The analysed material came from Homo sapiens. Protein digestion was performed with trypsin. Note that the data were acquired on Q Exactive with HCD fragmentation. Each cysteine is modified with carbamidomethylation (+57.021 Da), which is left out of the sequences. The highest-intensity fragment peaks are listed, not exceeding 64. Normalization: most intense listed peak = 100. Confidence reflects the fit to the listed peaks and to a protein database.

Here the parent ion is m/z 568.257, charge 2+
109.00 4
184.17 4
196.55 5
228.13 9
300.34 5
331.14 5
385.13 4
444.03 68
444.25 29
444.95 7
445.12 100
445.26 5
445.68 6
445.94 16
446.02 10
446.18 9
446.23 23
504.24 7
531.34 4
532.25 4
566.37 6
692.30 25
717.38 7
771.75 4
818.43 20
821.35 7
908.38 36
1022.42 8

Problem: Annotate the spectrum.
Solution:
504.24 → y4
692.30 → y6 +GM
821.35 → y7 +E
908.38 → y8 +S
1022.42 → y9 +N
228.13 → b2 +LN
446.18 → y8-NH3^2

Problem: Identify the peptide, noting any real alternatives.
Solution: LNSEGMEEAR, 99%

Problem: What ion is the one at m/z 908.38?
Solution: The peak at m/z 908.38 is the ion y8, which here means the last 8 residues (SEGMEEAR), charge 1+.

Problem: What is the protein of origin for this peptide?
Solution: Bisphosphoglycerate mutase (BPGM, P07738), residues 30 to 39.

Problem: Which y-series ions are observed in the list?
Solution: y4, y6, y7, y8 and y9.